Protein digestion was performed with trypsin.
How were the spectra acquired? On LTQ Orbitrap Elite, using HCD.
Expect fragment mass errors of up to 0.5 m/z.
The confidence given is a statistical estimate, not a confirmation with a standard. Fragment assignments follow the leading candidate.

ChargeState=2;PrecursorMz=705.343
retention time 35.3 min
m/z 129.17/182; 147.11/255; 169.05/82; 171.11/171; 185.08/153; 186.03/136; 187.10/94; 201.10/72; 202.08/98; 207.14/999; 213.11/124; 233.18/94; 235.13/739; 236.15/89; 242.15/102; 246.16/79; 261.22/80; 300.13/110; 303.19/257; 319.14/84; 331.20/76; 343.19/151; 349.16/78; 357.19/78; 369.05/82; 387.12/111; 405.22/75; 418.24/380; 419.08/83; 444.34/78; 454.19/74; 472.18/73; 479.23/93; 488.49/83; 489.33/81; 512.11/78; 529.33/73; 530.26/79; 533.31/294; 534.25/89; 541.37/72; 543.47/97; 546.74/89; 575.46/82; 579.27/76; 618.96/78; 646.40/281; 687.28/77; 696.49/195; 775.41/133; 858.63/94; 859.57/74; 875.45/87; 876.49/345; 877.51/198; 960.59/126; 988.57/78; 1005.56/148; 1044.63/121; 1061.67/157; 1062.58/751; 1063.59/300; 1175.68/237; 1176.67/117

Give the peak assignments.
147.11 [y1+ +K]; 246.16 [y2+ +V]; 303.19 [y3+ +G]; 418.24 [y4+ +D]; 533.31 [y5+ +D]; 646.40 [y6+ +I]; 775.41 [y7+ +E]; 876.49 [y8+ +T]; 1005.56 [y9+ +E]; 1062.58 [y10+ +G]; 1175.68 [y11+ +L]; 235.13 [b2+ +SF]; 405.22 [b4+ +LG]; 877.51 [b8+]; 129.17 [y1-H2O+]; 988.57 [y9-NH3+]; 331.20 [b3-NH3+]; 207.14 [a2+]; 696.49 [prec-H2O++]; 419.08 [y4+ isotope]; 1063.59 [y10+ isotope]; 1176.67 [y11+ isotope]

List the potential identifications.
1. SFLGETEIDDGVK - 99%

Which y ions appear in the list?
y1, y2, y3, y4, y5, y6, y7, y8, y9, y10 and y11.

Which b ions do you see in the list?
b2, b4 and b8.

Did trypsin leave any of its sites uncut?
Zero missed sites.

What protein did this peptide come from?
Orotidine 5'-phosphate decarboxylase (pyrF, B8I771, Ruminiclostridium cellulolyticum), residues 120 to 132.